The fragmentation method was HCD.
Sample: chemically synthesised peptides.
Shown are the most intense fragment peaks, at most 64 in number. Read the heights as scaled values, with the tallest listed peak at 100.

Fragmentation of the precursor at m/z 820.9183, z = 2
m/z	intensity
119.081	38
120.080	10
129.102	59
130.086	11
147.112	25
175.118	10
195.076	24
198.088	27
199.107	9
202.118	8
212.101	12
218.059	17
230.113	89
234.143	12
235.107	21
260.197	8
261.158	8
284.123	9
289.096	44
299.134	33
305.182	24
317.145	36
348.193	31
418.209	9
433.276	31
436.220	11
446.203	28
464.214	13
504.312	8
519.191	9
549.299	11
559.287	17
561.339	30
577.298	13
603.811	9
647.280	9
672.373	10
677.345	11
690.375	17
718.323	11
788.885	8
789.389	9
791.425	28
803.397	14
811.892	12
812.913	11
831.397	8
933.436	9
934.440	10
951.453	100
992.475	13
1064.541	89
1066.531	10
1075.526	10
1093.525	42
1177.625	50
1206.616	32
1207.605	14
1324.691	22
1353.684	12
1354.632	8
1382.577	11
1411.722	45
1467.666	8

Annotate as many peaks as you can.
120.080 Imm-F, 129.102 y1-H2O, 130.086 y1-NH3, 147.112 y1, 202.118 a2, 212.101 b2-H2O, 230.113 b2, 234.143 y2, 235.107 SF internal, 261.158 FL internal, 299.134 b3-H2O, 305.182 y3, 317.145 b3, 348.193 SFL internal, 433.276 y4, 436.220 a4, 446.203 b4-H2O, 464.214 b4, 504.312 y5, 549.299 a5, 559.287 b5-H2O, 561.339 y6, 577.298 b5, 672.373 b6-H2O, 690.375 b6, 791.425 y8, 934.440 b8-NH3, 951.453 b8, 1064.541 y10, 1177.625 y11, 1324.691 y12, 1411.722 y13

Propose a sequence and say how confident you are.
TQSFLIC(cam)TEGAKASK (0.99)

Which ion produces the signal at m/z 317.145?
m/z 317.145 is labelled b3, which refers to the first 3 residues (TQS), charge 1+.

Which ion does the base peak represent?
Identity of m/z 951.453: b8 - the first 8 residues (TQSFLICT), charge 1+.